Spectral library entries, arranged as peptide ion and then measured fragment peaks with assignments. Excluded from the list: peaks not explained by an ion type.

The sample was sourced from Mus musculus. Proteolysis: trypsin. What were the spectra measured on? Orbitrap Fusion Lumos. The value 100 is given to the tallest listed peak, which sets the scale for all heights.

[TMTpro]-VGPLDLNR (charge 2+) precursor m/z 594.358
* 112.087	3.2 <immonium R-NH3>
* 158.092	5.5 <y1-NH3>
* 175.119	36.9 <y1>
* 272.135	11.9 <y2-NH3>
* 289.161	4.3 <y2>
* 305.214	14.6 <cleaved tag>
* 326.171	6.1 <int PLD>
* 376.288	14.8 <a1>
* 383.193	8.4 <int GPLD>
* 385.219	7.9 <y3-NH3>
* 402.246	100.0 <y3>
* 404.283	37.0 <b1>
* 461.304	19.5 <b2>
* 500.246	4.2 <y4-NH3>
* 517.273	5.4 <y4>
* 643.447	5.1 <a4>
* 671.440	7.5 <b4>
* 727.408	6.9 <y6>
* 767.404	7.9 <y7-NH3>
* 784.430	34.3 <y7>
* 786.466	55.8 <b5>
* 899.550	6.0 <b6>
Assignment confidence: secure, 99%

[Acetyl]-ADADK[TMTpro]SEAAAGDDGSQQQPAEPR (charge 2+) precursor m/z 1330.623
* 175.119	16.1 <y1>
* 229.081	3.9 <b2>
* 255.145	17.0 <y2-NH3>
* 272.172	100.0 <y2>
* 298.138	7.7 <int PAE>
* 305.215	10.8 <cleaved tag>
* 401.214	5.2 <y3>
* 472.252	7.8 <y4>
* 552.277	10.4 <y5-NH3>
* 569.304	49.4 <y5>
* 697.362	14.4 <y6>
* 819.456	9.1 <a5>
* 825.423	9.2 <y7>
* 847.449	25.7 <b5>
* 906.487	6.5 <a6>
* 934.483	11.5 <b6>
* 953.480	6.7 <y8>
* 1045.514	5.3 <b7-H2O>
* 1063.521	29.9 <b7>
* 1097.534	83.5 <y10>
* 1106.571	8.0 <a8>
* 1123.544	9.1 <y19^2>
* 1134.559	22.8 <b8>
* 1205.598	18.8 <b9>
* 1212.560	36.5 <y11>
* 1276.628	8.8 <b10>
* 1327.596	5.8 <y12>
* 1333.660	6.0 <b11>
* 1384.607	12.9 <y13>
* 1448.682	7.5 <b12>
* 1455.644	17.7 <y14>
* 1526.690	11.8 <y15>
* 1563.705	9.4 <b13>
* 1597.724	14.3 <y16>
Assignment confidence: secure, 99%

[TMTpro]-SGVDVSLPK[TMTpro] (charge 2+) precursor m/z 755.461
* 305.214	10.6 <cleaved tag>
* 364.252	1.5 <a1>
* 392.248	11.6 <b1>
* 449.268	7.1 <b2>
* 451.320	9.6 <y1>
* 520.342	5.5 <a3>
* 548.373	100.0 <y2>
* 661.457	10.1 <y3>
* 663.364	40.8 <b4>
* 734.435	3.3 <a5>
* 748.488	13.2 <y4>
* 762.431	19.0 <b5>
* 821.468	2.1 <a6>
* 831.453	11.1 <b6-H2O>
* 847.557	9.9 <y5>
* 849.464	33.7 <b6>
* 934.552	6.8 <a7>
* 944.536	14.6 <b7-H2O>
* 962.550	24.0 <b7>
* 1118.670	2.2 <y8>
Assignment confidence: secure, 99%

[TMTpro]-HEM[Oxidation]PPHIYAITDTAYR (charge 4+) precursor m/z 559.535
* 110.071	16.7 <immonium H>
* 136.075	26.6 <immonium Y>
* 158.092	5.8 <y1-NH3>
* 175.118	24.8 <y1>
* 189.087	3.1 <int TD-CO>
* 207.112	4.5 <int YA-CO>
* 217.081	4.0 <int TD>
* 235.106	3.4 <int YA>
* 277.154	3.5 <b2-H2O^2>
* 286.161	9.3 <b2^2>
* 305.214	6.8 <cleaved tag>
* 321.155	9.3 <y2-NH3>
* 332.171	3.8 <int PPH>
* 338.182	7.6 <y2>
* 392.193	3.1 <y3-NH3>
* 414.278	4.4 <a1>
* 442.273	16.1 <b1>
* 510.266	46.3 <y4>
* 571.315	10.5 <b2>
* 625.293	23.2 <y5>
* 654.352	15.7 <b3-CH4SO>
* 679.354	3.7 <int PPHIYA>
* 700.342	2.5 <b3-H2O>
* 708.330	5.6 <y6-H2O>
* 718.349	46.8 <b3>
* 726.340	41.0 <y6>
* 815.403	12.4 <b4>
* 839.424	14.7 <y7>
* 892.448	3.3 <y8-H2O>
* 910.460	18.3 <y8>
* 985.515	11.2 <b6-CH4SO>
* 1021.519	29.2 <a6>
* 1049.514	100.0 <b6>
* 1055.515	2.4 <y9-H2O>
* 1073.523	16.4 <y9>
* 1134.603	20.0 <a7>
* 1162.598	23.4 <b7>
* 1297.666	11.3 <a8>
* 1325.660	21.1 <b8>
* 1332.702	3.1 <b9-CH4SO>
* 1396.698	18.2 <b9>
Assignment confidence: secure, 99%

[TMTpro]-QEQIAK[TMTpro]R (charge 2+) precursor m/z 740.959
* 112.087	12.1 <immonium R-NH3>
* 175.119	100.0 <y1>
* 305.214	49.6 <cleaved tag>
* 405.278	19.9 <a1>
* 433.273	58.4 <b1>
* 562.316	43.0 <b2>
* 590.390	11.2 <y2-NH3>
* 607.419	13.1 <y2>
* 661.434	23.7 <y3-NH3>
* 678.458	36.0 <y3>
* 690.374	67.3 <b3>
* 731.953	21.7 <parent-H2O^2>
* 774.519	13.6 <y4-NH3>
* 791.542	23.4 <y4>
* 803.458	44.9 <b4>
* 874.495	24.7 <b5>
* 902.574	16.8 <y5-NH3>
* 919.601	82.9 <y5>
* 1048.643	47.4 <y6>
* 1306.796	14.6 <b6>
Assignment confidence: secure, 99%

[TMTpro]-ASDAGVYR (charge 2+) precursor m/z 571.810
* 112.087	2.1 <immonium R-NH3>
* 136.076	13.4 <immonium Y>
* 158.092	6.4 <y1-NH3>
* 175.119	30.8 <y1>
* 228.134	1.2 <int AGV>
* 263.139	1.2 <int VY>
* 305.214	5.3 <cleaved tag>
* 321.156	20.9 <y2-NH3>
* 331.125	1.8 <int SDAG>
* 338.182	4.8 <y2>
* 348.257	2.7 <a1>
* 376.251	7.3 <b1>
* 391.196	1.1 <int AGVY>
* 420.224	1.5 <y3-NH3>
* 437.249	1.0 <y3>
* 463.284	2.7 <b2>
* 477.246	1.4 <y4-NH3>
* 494.272	3.6 <y4>
* 548.282	4.1 <y5-NH3>
* 565.309	100.0 <y5>
* 578.310	35.4 <b3>
* 649.348	4.0 <b4>
* 662.324	1.1 <y6-H2O>
* 663.312	3.2 <y6-NH3>
* 680.336	3.0 <y6>
* 706.368	31.9 <b5>
* 750.339	1.1 <y7-NH3>
* 767.368	5.5 <y7>
* 777.441	7.5 <a6>
* 805.436	19.2 <b6>
Assignment confidence: secure, 99%